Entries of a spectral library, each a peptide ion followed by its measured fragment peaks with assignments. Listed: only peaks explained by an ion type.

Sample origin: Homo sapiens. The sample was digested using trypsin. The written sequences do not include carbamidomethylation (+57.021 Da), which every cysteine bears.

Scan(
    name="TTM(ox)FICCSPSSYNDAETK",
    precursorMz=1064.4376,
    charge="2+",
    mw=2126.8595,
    masses=[1111.494,1518.574,497.210,350.137,295.112,332.127,677.308,1198.521,267.117,448.240,248.160,469.212,610.290,408.196,479.195,927.401,396.158,1358.536,592.280,249.090,129.103],
    heights=[999,906,819,724,425,424,361,250,246,245,236,224,218,207,194,187,179,176,154,130,103],
    annotation=["y10","y13","b4","b3","internal M(ox)F","b3-18","y6","y11","internal M(ox)F-28","y4","y2","a4","b5","internal M(ox)FI","b4-18","y8","internal TM(ox)F","y12","b5-18","internal TM(ox)","y1-18"]
)
Match confidence: confident, 99%